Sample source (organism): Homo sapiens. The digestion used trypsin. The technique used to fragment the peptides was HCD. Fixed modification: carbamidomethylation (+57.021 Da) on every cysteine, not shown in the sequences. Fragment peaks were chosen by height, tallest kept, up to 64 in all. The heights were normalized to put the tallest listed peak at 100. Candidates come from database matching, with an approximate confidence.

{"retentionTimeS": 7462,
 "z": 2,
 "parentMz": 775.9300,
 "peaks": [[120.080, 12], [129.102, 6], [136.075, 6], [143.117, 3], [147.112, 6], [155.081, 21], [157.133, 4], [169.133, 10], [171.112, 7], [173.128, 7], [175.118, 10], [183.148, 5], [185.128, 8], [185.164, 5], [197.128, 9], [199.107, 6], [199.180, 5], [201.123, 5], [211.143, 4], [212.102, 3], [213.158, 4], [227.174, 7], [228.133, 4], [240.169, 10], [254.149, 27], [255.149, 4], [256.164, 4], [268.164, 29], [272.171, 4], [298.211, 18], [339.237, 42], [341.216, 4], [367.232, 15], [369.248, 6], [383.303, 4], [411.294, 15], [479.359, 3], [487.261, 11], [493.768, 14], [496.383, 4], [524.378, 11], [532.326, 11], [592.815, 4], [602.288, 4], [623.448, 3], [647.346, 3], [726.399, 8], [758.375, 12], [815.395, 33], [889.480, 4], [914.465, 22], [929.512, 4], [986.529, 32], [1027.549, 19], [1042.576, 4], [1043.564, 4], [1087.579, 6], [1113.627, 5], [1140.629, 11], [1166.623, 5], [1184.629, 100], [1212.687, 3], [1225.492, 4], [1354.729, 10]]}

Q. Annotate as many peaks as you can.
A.
y1 +R	175.118
y4 +MIL	532.326
y5 +N[Deamidated]	647.346
y7 +IE	889.480
y8 +P	986.529
y8^2+	493.768
y9 +T	1087.579
y10 +P	1184.629
y10^2+	592.815
y12 +GL	1354.729
y13^2+ +P	726.399
b2 +VP	197.128
b3 +G	254.149
b4 +L	367.232
y10-18	1166.623
a2	169.133
a4	339.237
GL-28 internal	143.117
PG internal	155.081
GL internal	171.112
LP-28 internal	183.148
PT internal	199.107
IL-28 internal	199.180
LP internal	211.143
IL internal	227.174
PGL internal	268.164

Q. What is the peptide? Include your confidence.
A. VPGLPTPIEN[Deamidated]MILR, confident

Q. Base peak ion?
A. m/z 1184.629 = y10; the last 10 residues (PTPIENMILR), charge 1+.